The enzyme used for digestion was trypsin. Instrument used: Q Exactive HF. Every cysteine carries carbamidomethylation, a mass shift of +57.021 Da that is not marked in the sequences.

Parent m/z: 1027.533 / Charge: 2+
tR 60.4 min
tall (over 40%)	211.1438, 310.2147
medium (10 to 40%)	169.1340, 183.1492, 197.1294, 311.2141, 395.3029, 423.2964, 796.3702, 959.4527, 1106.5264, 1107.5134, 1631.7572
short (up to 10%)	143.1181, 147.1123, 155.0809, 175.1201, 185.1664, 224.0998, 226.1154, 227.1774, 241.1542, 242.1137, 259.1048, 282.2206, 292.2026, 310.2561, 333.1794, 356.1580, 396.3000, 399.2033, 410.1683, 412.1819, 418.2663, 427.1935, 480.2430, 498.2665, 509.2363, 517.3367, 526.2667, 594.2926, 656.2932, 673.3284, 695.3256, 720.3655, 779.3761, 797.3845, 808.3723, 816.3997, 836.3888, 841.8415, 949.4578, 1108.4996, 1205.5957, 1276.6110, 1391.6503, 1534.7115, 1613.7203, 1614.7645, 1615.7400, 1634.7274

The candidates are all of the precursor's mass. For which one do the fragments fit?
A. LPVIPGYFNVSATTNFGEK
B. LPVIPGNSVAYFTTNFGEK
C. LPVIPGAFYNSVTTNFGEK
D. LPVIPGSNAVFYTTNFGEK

D, that is, LPVIPGSNAVFYTTNFGEK.

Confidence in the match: confident
Fragment assignments:
147.1123: y1
155.0809: int(PG)
169.1340: int(PV-CO)
183.1492: a2
197.1294: int(PV)
211.1438: b2
242.1137: int(PGS)
259.1048: int(GSN)
282.2206: a3
292.2026: b3-H2O
310.2147: b3
333.1794: y3
356.1580: int(PGSN)
395.3029: a4
423.2964: b4
427.1935: int(PGSNA)
480.2430: y4
594.2926: y5
695.3256: y6
796.3702: y7
816.3997: y15 2+
959.4527: y8
1106.5264: y9
1205.5957: y10
1276.6110: y11
1534.7115: y14
1614.7645: y15-NH3
1631.7572: y15